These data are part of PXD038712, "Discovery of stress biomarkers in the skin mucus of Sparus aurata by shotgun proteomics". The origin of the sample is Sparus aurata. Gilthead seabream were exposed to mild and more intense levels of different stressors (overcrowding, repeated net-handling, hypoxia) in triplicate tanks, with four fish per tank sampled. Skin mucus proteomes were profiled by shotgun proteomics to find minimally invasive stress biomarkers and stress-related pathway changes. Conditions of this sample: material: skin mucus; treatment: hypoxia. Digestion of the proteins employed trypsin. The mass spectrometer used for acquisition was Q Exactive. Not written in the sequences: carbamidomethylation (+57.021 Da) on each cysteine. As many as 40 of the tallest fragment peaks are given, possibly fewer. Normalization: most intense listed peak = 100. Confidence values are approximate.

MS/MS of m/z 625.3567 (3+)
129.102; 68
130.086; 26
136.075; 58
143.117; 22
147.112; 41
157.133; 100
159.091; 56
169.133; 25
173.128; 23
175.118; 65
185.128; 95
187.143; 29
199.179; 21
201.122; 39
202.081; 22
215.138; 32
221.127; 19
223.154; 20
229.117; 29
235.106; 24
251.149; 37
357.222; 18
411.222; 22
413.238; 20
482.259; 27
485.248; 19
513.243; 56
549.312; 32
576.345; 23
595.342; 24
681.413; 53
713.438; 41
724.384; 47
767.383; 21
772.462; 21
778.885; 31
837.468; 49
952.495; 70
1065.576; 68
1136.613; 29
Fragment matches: 175.12 is y1; 713.44 is y6; 357.22 is y6(2+); 576.35 is y10(2+); 681.41 is y12(2+); 513.24 is b4; 235.11 is a2; 485.25 is a4
Top candidate: DFLHLPPEIVPATLRR (confidence 0.90)
Modifications: none
Calculated monoisotopic mass: 1873.0574 Da
Precursor mass error: -4.9 ppm
Matched intensity: 20%
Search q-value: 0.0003
Observed mass: 1873.048 Da
Residues whose order the peaks leave open: D1-H4, L5-P6, P7-V10, P11-R15